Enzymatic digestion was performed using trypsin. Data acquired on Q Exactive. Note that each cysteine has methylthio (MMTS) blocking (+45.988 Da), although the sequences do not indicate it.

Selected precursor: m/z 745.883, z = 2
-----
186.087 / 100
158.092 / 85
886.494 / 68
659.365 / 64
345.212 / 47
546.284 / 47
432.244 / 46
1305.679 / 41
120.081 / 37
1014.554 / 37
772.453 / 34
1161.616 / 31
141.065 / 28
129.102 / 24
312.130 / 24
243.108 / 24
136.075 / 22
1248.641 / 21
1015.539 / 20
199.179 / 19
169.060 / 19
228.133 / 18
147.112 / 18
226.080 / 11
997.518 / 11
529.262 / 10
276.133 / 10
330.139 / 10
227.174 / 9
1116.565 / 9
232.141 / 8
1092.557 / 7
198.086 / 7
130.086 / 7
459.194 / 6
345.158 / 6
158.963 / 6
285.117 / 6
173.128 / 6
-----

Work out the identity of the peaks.
y(1)+ at 147.112, y(3)+ at 345.212, y(4)+ at 432.244, y(5)+ at 546.284, y(6)+ at 659.365, y(7)+ at 772.453, y(8)+ at 886.494, y(9)+ at 1014.554, y(10)+ at 1161.616, y(11)+ at 1248.641, y(12)+ at 1305.679, b(2)+ at 186.087, b(3)+ at 243.108, b(4)+ at 330.139, y(1)-H2O+ at 129.102, y(1)-NH3+ at 130.086, y(5)-NH3+ at 529.262, y(9)-NH3+ at 997.518, b(2)-NH3+ at 169.060, b(3)-NH3+ at 226.080, b(4)-H2O+ at 312.130, b(5)-H2O+ at 459.194, a(2)+ at 158.092, int LL-CO at 199.179, int LL at 227.174, int NL at 228.133, int FQ at 276.133, immonium F at 120.081

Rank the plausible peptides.
NAGSFQNLLNSPTK (prob. 99%)

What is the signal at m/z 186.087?
m/z 186.087, ion b(2)+, the first 2 residues (NA), charge 1+.